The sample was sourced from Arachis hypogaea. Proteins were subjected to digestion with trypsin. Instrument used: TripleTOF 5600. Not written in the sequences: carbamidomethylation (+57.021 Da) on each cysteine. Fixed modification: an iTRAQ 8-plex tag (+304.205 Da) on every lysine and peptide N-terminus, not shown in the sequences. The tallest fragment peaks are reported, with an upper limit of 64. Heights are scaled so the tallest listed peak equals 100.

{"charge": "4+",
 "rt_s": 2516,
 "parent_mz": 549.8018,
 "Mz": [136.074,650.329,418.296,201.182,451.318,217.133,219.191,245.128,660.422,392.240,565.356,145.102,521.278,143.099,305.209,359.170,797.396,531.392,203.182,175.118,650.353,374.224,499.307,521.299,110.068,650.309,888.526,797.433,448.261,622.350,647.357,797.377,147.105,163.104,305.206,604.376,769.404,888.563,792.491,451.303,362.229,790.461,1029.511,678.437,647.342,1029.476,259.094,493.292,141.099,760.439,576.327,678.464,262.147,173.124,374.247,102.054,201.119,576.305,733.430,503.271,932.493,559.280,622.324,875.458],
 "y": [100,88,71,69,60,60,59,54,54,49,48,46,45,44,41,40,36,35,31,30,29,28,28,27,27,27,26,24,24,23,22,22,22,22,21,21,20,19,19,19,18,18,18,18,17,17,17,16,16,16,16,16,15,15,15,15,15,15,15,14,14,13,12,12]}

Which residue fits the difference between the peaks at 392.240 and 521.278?
The separation is 129.038, consistent with glutamate (E) at residue mass 129.043.

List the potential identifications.
SEEFYSLPFNLNK (0.99)

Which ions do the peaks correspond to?
immonium Y 136.07
b3 650.33
y1 451.32
b1 392.24
y2 565.36
b2 521.28
whole tag 305.21
PFN internal 359.17
b4 797.40
a4 769.40
y4 792.49
y3 678.44
b6-H2O 1029.48
a2 493.29
immonium E 102.05
b2-H2O 503.27
a3 622.32
Looks chimeric with: LLELDLAQSVSR, charge 3, m/z 549.99; its peaks: y1 175.12, y2 262.15, y5 576.31, y6 647.34, b3 660.42, y8 875.46, b5 888.53